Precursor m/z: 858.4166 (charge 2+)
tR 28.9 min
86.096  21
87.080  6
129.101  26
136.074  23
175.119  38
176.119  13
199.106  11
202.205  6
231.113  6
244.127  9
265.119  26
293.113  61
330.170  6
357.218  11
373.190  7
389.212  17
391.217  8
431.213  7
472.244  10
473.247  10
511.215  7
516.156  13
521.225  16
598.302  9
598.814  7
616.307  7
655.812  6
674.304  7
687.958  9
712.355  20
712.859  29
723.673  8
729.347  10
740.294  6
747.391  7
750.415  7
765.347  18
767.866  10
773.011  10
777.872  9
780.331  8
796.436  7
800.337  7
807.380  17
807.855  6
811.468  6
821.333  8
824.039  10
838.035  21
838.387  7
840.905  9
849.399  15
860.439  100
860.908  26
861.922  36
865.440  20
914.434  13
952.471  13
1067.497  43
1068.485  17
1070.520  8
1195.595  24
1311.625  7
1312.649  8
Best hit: YEIDKDSDTLFVDR
Est. probability: 0.90
Theoretical neutral mass: 1714.8050 Da
Precursor error: +8.0 ppm
Matched intensity: 41%
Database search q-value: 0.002
From protein: Inorganic pyrophosphatase (ppa, A0ABR6VDP0)
Location: 31-44
Observed mass: 1714.819 Da
Assignments: 293.113 (b2+), 1067.497 (y9+), 175.119 (y1+), 712.859 (y12++ iso1), 265.119 (a2+), 1195.595 (y10+), 136.074 (Y immonium), 86.096 (L/I immonium), 712.355 (y12++), 865.440 (y7+), 389.212 (y3+), 521.225 (b4+), 849.399 (precursor-H2O++), 952.471 (y8+), 767.866 (y13-H2O++), 598.302 (y10++), 750.415 (y6+), 655.812 (y11++)

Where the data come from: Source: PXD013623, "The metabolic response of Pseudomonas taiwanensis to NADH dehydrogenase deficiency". The sample originates from Pseudomonas taiwanensis. The sample: strain: VLB120; material: cells. Cleavage enzyme: trypsin. These spectra were measured on 6550 iFunnel Q-TOF LC/MS.